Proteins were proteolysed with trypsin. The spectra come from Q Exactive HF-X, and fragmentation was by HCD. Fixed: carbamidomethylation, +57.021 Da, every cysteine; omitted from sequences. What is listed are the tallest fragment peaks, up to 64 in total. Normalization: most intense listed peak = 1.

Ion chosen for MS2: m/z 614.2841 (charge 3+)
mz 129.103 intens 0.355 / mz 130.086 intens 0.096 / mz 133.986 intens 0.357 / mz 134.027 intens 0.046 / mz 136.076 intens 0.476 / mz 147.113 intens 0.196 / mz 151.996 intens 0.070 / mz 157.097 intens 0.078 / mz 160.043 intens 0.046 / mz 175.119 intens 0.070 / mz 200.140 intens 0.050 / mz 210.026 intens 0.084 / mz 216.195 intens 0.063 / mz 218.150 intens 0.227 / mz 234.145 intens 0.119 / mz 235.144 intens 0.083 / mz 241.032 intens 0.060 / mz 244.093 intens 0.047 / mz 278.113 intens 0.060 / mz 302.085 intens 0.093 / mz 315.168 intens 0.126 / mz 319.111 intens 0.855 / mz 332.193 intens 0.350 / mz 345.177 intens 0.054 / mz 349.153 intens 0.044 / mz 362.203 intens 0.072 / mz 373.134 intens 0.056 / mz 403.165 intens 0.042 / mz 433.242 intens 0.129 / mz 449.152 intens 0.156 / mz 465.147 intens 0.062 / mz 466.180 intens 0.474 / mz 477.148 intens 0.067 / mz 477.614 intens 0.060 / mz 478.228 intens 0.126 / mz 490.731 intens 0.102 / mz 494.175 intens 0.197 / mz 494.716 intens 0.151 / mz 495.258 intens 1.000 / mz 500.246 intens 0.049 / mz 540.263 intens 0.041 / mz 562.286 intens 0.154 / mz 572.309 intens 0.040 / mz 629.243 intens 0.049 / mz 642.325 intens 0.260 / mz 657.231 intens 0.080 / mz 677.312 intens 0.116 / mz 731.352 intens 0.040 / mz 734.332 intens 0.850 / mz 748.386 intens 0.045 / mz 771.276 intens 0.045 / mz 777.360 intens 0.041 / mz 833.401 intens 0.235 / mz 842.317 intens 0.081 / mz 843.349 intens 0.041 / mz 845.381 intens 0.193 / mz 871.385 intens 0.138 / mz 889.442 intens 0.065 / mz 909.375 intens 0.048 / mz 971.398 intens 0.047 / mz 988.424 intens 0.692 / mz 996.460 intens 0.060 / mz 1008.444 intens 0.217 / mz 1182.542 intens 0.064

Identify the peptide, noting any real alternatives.
* VGMDQKDAYVGDEAQSK [very high, 99%]

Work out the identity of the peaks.
129.10 is a2, 130.09 is y1-NH3, 136.08 is imm. Y, 147.11 is y1, 157.10 is b2, 234.15 is y2, 315.17 is KDA internal, 345.18 is y3-NH3, 362.20 is y3, 373.13 is GDEA internal, 403.17 is b4, 433.24 is y4, 478.23 is KDAY internal, 562.29 is y5, 677.31 is y6, 734.33 is y7, 777.36 is y14^2+, 833.40 is y8, 845.38 is b8, 871.39 is y16^2+, 996.46 is y9, 1008.44 is b9, 1182.54 is y11